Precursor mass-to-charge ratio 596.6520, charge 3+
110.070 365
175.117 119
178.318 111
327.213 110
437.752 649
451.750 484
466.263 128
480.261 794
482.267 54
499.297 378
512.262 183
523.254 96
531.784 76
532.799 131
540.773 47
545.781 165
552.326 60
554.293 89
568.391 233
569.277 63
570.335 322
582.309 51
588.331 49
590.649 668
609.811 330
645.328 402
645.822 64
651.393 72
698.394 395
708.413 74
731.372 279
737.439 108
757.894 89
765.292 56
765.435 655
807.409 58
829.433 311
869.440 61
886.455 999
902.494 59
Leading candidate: VARPAGVGGHGMQAPQVR, 0.99
Calculated monoisotopic mass: 1786.9373 Da
Error: -1.8 ppm
Share of listed intensity explained: 79%
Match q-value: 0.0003
Source protein: RNA helicase (FGENESH: predicted gene_18.30, A0A0K3CR90)
Protein's organism: Rhodotorula toruloides
Observed mass: 1786.934 Da
Fragment matches: 886.455 (y8+); 480.261 (b11++); 590.649 (parent-H2O+++); 765.435 (b9+); 451.750 (b10++); 645.328 (b14++); 698.394 (y6+); 499.297 (y4+); 110.070 (Imm-H); 609.811 (b13++); 570.335 (y5+); 829.433 (y7+); 731.372 (y15++); 512.262 (y9++); 545.781 (b12++); 175.117 (y1+); 327.213 (b3+); 737.439 (a9+); 708.413 (b8+); 651.393 (b7+); 569.277 (y11++); 552.326 (b6+); 902.494 (b10+); 482.267 (y4-NH3+); 540.773 (y10++)

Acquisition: Species listed for the study: Yarrowia lipolytica and Rhodotorula toruloides. The digesting enzyme was trypsin. Fragment ions were generated by HCD.